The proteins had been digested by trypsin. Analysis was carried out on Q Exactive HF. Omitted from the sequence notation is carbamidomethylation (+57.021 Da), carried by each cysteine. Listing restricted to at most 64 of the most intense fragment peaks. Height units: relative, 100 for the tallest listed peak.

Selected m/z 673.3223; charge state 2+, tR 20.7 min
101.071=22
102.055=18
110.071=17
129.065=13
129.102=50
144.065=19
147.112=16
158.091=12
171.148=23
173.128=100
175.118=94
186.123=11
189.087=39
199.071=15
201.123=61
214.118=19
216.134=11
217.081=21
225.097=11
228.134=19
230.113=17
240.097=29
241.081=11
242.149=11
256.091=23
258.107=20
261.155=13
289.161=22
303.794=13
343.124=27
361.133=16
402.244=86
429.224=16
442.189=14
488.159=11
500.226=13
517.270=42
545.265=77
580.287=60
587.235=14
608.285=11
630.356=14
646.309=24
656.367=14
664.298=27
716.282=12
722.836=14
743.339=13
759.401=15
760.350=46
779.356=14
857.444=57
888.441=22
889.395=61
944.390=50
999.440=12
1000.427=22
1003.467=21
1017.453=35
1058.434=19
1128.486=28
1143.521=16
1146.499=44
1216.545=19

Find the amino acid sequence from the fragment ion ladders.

Converting the precursor at m/z 673.3223 (2+) to neutral mass gives 1344.630 Da.

The y ions, taken from the C-terminus, build up from water plus a proton (19.018):
y1 175.118: +156.100 = R
y3 402.244: +227.126 = a gap (could be A + R, or L/I + N, or Q + V, in either order)
y4 517.270: +115.026 = D
y5 630.356: +113.086 = L/I
y6 759.401: +129.045 = E
y7 888.441: +129.040 = E
y8 1003.467: +115.026 = D
From the last y ion to the whole peptide (MH+): 342.17 = a gap (could be R + W, in either order)

Take a proton (1.007) as the start and read the b series from the N-terminus:
b 587.235: +586.228 = a gap of unknown composition
b 716.282: +129.047 = E
b 944.390: +228.108 = a gap (could be D + L/I, or E + V, or M + P, in either order)
b 1058.434: +114.044 = N
From the last b ion to the whole peptide (MH+, less water): 269.19 = a gap (could be L/I + R, in either order)

Joining the ladders at b 1058.434 and y 175.118: 113.09 = L/I

Partial sequence: <gap 342.17>DEELDNLR. L stands for leucine or isoleucine, which have the same mass.

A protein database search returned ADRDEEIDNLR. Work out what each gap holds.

ADR accounts for the 342.17 gap (calc. 342.165).
The peptide's calculated mass is 1344.627 Da.

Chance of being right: 0.99
Ion assignments: imm E 102.06, y1-NH3 158.09, y1 175.12, y3 402.24, y4 517.27, y9(2+) 580.29, b5 587.24, y5 630.36, b6 716.28, y6 759.40, y7 888.44, b8 944.39, y8 1003.47, b9 1058.43